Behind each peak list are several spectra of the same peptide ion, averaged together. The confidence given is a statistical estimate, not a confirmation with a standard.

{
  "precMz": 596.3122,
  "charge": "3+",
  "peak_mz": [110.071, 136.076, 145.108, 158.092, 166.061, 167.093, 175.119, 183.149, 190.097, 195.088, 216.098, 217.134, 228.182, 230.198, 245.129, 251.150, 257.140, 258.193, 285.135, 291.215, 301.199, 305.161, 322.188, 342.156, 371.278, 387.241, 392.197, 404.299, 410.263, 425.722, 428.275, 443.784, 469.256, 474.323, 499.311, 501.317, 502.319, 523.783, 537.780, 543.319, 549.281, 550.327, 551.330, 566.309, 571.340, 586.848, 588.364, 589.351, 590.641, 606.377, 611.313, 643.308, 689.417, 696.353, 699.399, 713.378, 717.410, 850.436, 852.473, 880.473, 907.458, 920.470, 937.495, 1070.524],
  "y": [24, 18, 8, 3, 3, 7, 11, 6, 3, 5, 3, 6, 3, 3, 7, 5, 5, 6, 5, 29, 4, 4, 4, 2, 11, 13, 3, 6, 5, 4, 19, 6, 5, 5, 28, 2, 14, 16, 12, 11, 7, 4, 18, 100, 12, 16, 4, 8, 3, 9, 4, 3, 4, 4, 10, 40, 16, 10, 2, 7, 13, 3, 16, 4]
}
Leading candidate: [+144.1021]-LLMSQYGHFPFFR, 99%
PTMs: an iTRAQ 4-plex tag on the N-terminus
Share of listed intensity explained: 68%
Order taken from the database: none
Assigned peaks:
110.071: immonium H
136.076: immonium Y
145.108: tag ion
158.092: y1-NH3
167.093: int. GH-CO
175.119: y1
195.088: int. GH
216.098: int. SQ
217.134: int. LM-CO
230.198: a1
245.129: int. LM
257.140: int. HF-CO
258.193: b1
285.135: int. HF
305.161: y2-NH3
322.188: y2
342.156: int. GHF
371.278: b2
392.197: int. FPF
425.722: y6(2+)
469.256: y3
474.323: a3
502.319: b3
537.780: b8(2+)
549.281: y4-NH3
566.309: y4
571.340: b4-H2O
589.351: b4
590.641: parent-NH3(3+)
611.313: b9(2+)
643.308: y10(2+)
689.417: a5
696.353: y5-NH3
699.399: b5-H2O
713.378: y5
717.410: b5
850.436: y6
852.473: a6
880.473: b6
907.458: y7
920.470: b7-NH3
937.495: b7
1070.524: y8

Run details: Sample from Plasmodium falciparum. Precursor fragmentation: HCD.